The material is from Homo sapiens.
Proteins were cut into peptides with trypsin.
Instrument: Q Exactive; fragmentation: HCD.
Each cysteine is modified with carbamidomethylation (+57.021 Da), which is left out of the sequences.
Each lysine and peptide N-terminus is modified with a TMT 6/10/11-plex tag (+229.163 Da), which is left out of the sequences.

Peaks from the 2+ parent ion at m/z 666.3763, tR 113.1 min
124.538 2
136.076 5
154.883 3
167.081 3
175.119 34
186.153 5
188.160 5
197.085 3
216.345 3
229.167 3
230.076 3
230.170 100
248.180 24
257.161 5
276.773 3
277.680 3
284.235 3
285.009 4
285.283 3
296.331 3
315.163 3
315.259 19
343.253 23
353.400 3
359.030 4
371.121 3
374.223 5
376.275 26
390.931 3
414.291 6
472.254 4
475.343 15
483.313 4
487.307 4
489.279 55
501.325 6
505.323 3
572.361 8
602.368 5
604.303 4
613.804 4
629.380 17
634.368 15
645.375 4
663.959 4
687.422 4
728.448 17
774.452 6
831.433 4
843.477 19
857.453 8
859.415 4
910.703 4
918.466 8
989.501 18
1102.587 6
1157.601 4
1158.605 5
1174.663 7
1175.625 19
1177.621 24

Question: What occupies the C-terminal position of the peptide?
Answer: R = arginine.

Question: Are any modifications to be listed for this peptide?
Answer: No, nothing to report.

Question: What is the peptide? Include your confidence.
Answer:
1. LASAGVDTNVR | very high, 99%

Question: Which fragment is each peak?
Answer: 175.119 (y(1)), 489.279 (y(4)), 604.303 (y(5)), 831.433 (y(8)), 918.466 (y(9)), 989.501 (y(10)), 343.253 (b(1)), 414.291 (b(2)), 501.325 (b(3)), 572.361 (b(4)), 629.380 (b(5)), 728.448 (b(6)), 843.477 (b(7)), 257.161 (y(2)-NH3), 472.254 (y(4)-NH3), 483.313 (b(3)-H2O), 315.259 (a(1)), 230.170 (cleaved tag)

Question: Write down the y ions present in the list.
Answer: y1, y4, y5, y8, y9 and y10.

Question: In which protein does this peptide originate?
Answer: Chromatin assembly factor 1 subunit B (CHAF1B, Q13112), residues 32 to 42.